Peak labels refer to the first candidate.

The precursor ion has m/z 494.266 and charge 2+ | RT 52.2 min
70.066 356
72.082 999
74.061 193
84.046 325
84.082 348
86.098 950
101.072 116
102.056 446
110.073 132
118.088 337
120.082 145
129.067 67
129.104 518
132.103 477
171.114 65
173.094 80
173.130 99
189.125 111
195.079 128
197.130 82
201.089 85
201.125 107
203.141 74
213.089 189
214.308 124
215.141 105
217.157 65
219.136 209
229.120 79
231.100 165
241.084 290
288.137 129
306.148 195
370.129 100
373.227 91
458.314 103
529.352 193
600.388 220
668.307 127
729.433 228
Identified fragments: 132.103 y1+ +L, 203.141 y2+ +A, 458.314 y4+ +RV, 529.352 y5+ +A, 600.388 y6+ +A, 729.433 y7+ +E, 241.084 b2-H2O+, 370.129 b3-H2O+, 668.307 b6-H2O+, 102.056 a1+, 231.100 a2+, 171.114 internal VA, 173.094 internal EA-CO, 201.089 internal EA, 72.082 imm(V), 84.046 imm(E-H2O), 86.098 imm(L/I)
Peptide: EEEAARVAL
Certainty: secure
Other contenders: n/a
Modified residues: none | Chemical formula: C41H70N12O16 | Calculated monoisotopic mass: 986.5033 Da | Matched intensity: 56% | From protein: Large ribosomal subunit protein mL44 (MRPL44, Q9H9J2) | Location: 293-301 | Order not shown by the fragments: R6-V7

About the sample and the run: Species: Homo sapiens. Experimental condition: strain: HAP1; material: cultured cells; extract: HLA class I immunopeptides (W6/32 immunoprecipitation). The samples were not digested with a protease. Acquired on Q Exactive HF with HCD.